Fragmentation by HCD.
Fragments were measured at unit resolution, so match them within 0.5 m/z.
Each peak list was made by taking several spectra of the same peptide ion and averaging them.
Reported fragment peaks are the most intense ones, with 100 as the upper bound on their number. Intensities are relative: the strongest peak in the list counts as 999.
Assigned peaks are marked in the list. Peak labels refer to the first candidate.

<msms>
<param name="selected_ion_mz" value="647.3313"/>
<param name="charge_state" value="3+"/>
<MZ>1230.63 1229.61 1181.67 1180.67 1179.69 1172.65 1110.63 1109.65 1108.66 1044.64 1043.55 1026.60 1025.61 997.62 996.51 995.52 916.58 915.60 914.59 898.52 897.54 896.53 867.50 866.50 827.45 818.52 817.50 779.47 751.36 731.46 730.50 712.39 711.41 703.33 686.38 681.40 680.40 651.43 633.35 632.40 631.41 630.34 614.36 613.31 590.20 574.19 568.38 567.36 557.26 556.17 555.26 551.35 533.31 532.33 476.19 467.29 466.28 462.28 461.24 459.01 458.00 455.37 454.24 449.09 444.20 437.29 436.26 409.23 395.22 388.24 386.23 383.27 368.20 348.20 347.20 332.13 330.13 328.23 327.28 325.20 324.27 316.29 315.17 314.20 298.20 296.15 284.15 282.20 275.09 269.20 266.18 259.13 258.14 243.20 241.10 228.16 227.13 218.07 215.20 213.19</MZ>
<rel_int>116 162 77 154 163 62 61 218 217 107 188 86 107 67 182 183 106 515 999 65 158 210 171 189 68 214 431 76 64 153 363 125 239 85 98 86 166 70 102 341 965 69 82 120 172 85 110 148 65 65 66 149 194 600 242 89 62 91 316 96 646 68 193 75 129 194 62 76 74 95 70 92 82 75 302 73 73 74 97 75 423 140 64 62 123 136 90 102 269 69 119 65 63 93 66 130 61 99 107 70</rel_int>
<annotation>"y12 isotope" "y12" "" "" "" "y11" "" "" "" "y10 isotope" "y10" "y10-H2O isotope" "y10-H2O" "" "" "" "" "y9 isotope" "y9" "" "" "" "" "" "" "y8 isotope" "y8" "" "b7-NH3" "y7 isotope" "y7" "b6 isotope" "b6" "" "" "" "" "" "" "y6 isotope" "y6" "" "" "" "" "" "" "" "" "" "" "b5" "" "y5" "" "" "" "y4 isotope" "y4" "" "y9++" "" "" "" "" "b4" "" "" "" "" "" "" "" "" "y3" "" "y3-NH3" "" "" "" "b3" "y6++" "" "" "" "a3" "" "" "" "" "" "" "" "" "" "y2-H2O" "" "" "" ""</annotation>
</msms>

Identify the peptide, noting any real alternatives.
Q[Gln->pyro-Glu]IVLNC[Carbamidomethyl]GEEPSVVANTVK (high, 99%)

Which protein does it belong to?
Chaperonin GroEL (groEL, P0A6F5), residues 453 to 470.

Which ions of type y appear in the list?
y3, y4, y5, y6, y7, y8, y9, y10, y11 and y12.

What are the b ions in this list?
b3, b4, b5 and b6.